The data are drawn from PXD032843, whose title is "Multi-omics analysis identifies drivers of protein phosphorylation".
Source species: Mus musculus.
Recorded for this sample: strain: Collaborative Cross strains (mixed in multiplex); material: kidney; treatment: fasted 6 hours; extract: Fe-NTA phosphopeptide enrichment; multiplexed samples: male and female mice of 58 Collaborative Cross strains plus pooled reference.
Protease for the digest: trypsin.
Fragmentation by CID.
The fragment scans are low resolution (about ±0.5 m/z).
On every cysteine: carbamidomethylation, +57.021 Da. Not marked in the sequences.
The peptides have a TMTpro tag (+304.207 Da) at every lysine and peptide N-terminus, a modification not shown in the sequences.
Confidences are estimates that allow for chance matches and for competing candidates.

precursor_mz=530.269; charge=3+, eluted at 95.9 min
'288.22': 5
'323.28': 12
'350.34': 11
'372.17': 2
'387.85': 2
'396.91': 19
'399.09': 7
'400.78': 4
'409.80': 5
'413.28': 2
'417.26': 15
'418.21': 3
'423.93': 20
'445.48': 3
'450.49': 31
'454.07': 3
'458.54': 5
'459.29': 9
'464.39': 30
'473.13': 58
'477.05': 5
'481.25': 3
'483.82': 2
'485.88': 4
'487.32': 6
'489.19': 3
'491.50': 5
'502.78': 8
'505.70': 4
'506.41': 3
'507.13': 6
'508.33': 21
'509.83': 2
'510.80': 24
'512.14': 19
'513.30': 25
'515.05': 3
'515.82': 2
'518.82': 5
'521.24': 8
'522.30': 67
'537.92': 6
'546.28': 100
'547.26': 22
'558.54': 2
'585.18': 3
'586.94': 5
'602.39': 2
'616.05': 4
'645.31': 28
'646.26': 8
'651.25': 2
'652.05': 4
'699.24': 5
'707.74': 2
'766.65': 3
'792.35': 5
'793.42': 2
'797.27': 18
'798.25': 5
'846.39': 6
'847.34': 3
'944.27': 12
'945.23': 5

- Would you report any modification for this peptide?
  Yes, the following: phosphorylation on S2.

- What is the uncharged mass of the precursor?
  1587.785 Da, i.e. (m/z − 1.00728) × 3.

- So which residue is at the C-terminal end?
  Arginine, symbol R.

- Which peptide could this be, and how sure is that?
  {"LS(ph)PDFVEELR": "secure, 99%"}

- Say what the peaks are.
  546.28 = y4, 522.30 = b6^2, 473.13 = b5^2 or b6-98^2, 645.31 = y5, 513.30 = b6-18^2, 547.26 = y4 M+1, 423.93 = b5-98^2, 396.91 = y6^2, 797.27 = b4, 417.26 = y3, 323.28 = y5^2, 944.27 = b5, 350.34 = b4-98^2, 502.78 = y8^2, 646.26 = y5 M+1, 846.39 = b5-98, 487.32 = b2-98, 945.23 = b5 M+1, 288.22 = y2, 798.25 = b4 M+1, 792.35 = y6, 585.18 = b2, 847.34 = b5-98 M+1, 793.42 = y6 M+1